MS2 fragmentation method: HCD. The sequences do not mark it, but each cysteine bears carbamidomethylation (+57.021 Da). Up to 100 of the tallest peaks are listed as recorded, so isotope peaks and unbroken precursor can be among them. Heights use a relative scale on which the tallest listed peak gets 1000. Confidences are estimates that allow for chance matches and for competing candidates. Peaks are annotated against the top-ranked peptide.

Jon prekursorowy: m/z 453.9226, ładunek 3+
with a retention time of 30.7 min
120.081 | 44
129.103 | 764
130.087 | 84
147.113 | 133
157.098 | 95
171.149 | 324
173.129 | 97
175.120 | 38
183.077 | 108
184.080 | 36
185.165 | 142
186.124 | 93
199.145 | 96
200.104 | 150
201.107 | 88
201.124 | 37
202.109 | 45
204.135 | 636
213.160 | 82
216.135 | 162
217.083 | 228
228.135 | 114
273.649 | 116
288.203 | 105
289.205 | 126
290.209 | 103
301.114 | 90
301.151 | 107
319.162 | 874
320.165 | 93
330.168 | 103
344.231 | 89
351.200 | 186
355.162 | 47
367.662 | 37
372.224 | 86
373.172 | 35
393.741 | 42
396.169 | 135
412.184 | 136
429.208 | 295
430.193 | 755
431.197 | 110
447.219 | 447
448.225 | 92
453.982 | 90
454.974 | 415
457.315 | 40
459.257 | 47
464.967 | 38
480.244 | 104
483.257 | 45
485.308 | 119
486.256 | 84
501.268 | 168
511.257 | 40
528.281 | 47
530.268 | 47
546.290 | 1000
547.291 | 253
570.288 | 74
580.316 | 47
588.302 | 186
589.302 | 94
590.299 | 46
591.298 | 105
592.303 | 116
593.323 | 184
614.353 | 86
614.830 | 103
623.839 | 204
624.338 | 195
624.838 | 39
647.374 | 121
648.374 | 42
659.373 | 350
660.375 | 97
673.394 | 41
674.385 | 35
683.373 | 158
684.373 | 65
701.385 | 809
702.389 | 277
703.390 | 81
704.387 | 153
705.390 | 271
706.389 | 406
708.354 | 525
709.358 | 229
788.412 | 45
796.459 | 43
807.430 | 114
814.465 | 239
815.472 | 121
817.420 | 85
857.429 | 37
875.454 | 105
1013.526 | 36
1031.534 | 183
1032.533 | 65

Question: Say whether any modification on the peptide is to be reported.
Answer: Yes. Mods: deamidation on N5.

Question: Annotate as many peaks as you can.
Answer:
147.113  y1 +K
204.135  y2 +G
447.219  y4 +EN
546.290  y5 +V
273.649  y5++
659.373  y6 +L
1031.534  y10
580.316  y11++ +K
623.839  y12++ +S
201.124  b2 +LS
501.268  b5 +KGN(deam)
614.353  b6 +I
701.385  b7 +S
351.200  b7++
814.465  b8 +L
129.103  y1-H2O
130.087  y1-NH3
186.124  y2-H2O
301.151  y3-NH3
429.208  y4-H2O
430.193  y4-NH3
528.281  y5-H2O
1013.526  y10-H2O
614.830  y12-H2O++
483.257  b5-H2O
683.373  b7-H2O
796.459  b8-H2O
173.129  a2
673.394  a7
185.165  int LV-CO
213.160  int LV
216.135  int SK
301.114  int ENG
373.172  int GN(deam)IS
431.197  y4-NH3 isotope
448.225  y4 isotope
547.291  y5 isotope
624.338  y12++ isotope
624.838  y12++ 2nd isotope
660.375  y6 isotope
684.373  b7-H2O isotope
702.389  b7 isotope
703.390  b7 2nd isotope
815.472  b8 isotope
1032.533  y10 isotope

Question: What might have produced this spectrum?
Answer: LSKGN(deam)ISLVENGK (99%)

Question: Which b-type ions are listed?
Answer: b2, b5, b6, b7 and b8.